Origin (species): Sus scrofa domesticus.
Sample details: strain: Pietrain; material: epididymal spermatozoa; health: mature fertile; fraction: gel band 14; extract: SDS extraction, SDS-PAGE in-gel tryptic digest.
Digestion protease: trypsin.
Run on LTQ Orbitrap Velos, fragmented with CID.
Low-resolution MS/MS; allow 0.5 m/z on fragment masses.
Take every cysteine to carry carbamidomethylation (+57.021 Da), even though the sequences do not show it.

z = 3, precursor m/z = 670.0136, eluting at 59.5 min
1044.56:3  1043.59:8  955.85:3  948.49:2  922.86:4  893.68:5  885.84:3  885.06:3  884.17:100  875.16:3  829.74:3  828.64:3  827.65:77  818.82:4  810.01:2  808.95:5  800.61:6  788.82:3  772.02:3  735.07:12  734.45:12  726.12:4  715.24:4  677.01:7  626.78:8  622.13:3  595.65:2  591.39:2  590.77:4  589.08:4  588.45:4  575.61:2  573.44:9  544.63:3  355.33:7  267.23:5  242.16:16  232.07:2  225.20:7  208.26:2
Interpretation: LQIWDTAGQESFRSITR (prob. 99%)
Modified residues: none; Theoretical neutral mass: 2007.0174 Da; Bond coverage: 4 of 16; From protein: RAB2A, member RAS oncogene family (RAB2A, A0A0B8RSC2); Species: Sus scrofa; Observed mass: 2007.019 Da; Order taken from the database: L1-Q2, T6-R17
Annotated peaks:
225.20,b2-NH3
242.16,b2
355.33,b3
677.01,y12(2+)
734.45,y13(2+)
827.65,y14(2+)
884.17,y15(2+)